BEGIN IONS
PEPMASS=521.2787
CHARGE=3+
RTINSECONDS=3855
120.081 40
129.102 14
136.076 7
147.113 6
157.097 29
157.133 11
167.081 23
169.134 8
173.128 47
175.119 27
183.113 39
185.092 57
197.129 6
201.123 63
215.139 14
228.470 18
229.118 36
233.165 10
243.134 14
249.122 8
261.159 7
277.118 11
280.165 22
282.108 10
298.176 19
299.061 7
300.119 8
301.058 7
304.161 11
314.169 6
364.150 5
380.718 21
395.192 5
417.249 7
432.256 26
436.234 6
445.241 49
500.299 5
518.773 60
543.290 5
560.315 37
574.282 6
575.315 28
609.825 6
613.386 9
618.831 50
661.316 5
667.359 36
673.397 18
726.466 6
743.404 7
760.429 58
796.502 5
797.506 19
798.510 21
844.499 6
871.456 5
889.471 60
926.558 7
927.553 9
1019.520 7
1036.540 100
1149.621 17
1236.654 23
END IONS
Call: LDPSIFESLQKER
Confidence in the match: 99%
Error: -0.3 ppm; Matched intensity: 76%; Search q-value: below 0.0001; Taxon: Homo sapiens
Annotated peaks:
- 120.081: immonium F
- 157.097: internal PS-CO
- 167.081: internal PS-H2O
- 175.119: y1
- 185.092: internal PS
- 201.123: a2
- 229.118: b2
- 233.165: internal IF-CO
- 249.122: internal FE-CO
- 261.159: internal IF
- 277.118: internal FE
- 282.108: internal DPS-H2O
- 298.176: a3
- 300.119: internal DPS
- 304.161: y2
- 364.150: internal FES
- 380.718: y6++
- 395.192: b4-H2O
- 432.256: y3
- 436.234: y7-H2O++
- 445.241: y7++
- 518.773: y8++
- 543.290: y4-NH3
- 560.315: y4
- 574.282: internal PSIFE
- 575.315: y9++
- 609.825: y10-H2O++
- 618.831: y10++
- 661.316: internal PSIFES
- 667.359: y11++
- 673.397: y5
- 743.404: y6-NH3
- 760.429: y6
- 871.456: y7-H2O
- 889.471: y7
- 1019.520: y8-NH3
- 1036.540: y8
- 1149.621: y9
- 1236.654: y10

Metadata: The sample originates from Homo sapiens. Conditions of this sample: strain: HEK-293T; material: nuclear extract; extract: mNeonGreen-Trap immunoprecipitation. Protease used: trypsin. These are HCD spectra acquired on Orbitrap Exploris 480.